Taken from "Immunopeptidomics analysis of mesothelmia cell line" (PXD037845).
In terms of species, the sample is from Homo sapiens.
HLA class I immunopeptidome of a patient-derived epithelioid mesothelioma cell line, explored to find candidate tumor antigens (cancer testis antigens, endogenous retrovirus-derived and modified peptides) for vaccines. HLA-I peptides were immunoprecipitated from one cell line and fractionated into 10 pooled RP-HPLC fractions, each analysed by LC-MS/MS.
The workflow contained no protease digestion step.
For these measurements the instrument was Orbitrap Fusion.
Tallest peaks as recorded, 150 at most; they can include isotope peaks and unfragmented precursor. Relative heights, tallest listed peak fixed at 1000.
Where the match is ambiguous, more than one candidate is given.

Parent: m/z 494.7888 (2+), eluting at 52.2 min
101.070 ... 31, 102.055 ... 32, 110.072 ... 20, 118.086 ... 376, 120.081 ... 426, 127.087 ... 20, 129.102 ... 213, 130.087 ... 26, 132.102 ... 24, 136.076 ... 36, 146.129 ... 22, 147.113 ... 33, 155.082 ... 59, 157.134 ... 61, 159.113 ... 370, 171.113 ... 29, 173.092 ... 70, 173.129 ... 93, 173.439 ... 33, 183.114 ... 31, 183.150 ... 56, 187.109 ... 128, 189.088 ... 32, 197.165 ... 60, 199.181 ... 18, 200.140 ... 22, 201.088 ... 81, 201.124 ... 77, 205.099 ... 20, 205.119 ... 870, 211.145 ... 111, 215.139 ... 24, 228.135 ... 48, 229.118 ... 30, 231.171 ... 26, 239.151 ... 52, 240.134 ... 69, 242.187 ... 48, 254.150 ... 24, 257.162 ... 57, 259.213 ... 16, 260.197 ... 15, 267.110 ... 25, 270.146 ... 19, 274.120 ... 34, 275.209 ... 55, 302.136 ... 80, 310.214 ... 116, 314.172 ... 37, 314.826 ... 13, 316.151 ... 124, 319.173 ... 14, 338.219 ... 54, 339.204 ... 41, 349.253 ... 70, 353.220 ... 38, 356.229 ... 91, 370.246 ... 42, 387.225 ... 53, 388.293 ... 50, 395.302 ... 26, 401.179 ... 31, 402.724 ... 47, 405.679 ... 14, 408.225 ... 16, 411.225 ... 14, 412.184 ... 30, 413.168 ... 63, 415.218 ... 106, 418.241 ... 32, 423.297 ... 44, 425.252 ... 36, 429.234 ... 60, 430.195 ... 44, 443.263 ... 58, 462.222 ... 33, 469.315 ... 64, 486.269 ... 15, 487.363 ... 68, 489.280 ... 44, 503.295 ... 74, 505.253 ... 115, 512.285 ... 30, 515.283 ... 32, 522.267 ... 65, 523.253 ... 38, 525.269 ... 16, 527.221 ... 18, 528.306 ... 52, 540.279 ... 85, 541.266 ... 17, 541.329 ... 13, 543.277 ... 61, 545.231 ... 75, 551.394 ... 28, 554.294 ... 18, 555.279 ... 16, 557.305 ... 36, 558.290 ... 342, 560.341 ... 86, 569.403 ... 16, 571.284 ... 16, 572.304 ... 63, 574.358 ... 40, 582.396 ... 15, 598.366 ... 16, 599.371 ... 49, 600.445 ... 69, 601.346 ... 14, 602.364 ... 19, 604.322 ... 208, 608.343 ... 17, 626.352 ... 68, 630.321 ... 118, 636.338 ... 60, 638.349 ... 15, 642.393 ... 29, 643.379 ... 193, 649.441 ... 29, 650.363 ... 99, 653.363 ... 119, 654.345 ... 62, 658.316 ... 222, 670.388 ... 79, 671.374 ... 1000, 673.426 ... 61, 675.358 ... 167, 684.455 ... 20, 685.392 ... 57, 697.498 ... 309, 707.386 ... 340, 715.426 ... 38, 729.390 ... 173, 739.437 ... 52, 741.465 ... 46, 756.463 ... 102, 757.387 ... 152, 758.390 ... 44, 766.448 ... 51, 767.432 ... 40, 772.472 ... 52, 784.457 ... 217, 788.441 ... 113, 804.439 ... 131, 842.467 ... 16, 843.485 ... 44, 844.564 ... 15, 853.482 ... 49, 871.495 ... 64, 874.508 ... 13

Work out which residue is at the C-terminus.
V, valine.

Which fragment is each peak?
118.086  y1 +V
205.119  y2 +S
257.162  b2 +KQ
356.229  b3 +V
443.263  b4 +S
558.290  b5 +D
671.374  b6 +L
784.457  b7 +I
871.495  b8 +S
187.109  y2-H2O
528.306  y5-H2O
842.467  y8-H2O
239.151  b2-H2O
240.134  b2-NH3
338.219  b3-H2O
339.204  b3-NH3
425.252  b4-H2O
540.279  b5-H2O
541.266  b5-NH3
653.363  b6-H2O
654.345  b6-NH3
766.448  b7-H2O
767.432  b7-NH3
853.482  b8-H2O
643.379  a6
756.463  a7
486.269  prec-NH3²⁺
302.136  int VSD
316.151  int SDL
415.218  int VSDL
429.234  int SDLI
430.195  int QVSD
101.070  immonium Q

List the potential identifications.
{"KQVSDLISV": 0.99}

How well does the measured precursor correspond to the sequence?
Calculated m/z: 494.7873; error: +3.0 ppm.

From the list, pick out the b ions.
b2, b3, b4, b5, b6, b7 and b8.

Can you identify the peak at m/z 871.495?
That peak, m/z 871.495, is b8: the first 8 residues (KQVSDLIS), charge 1+.

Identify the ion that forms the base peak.
The peak at m/z 671.374 is the ion b6, which here means the first 6 residues (KQVSDL), charge 1+.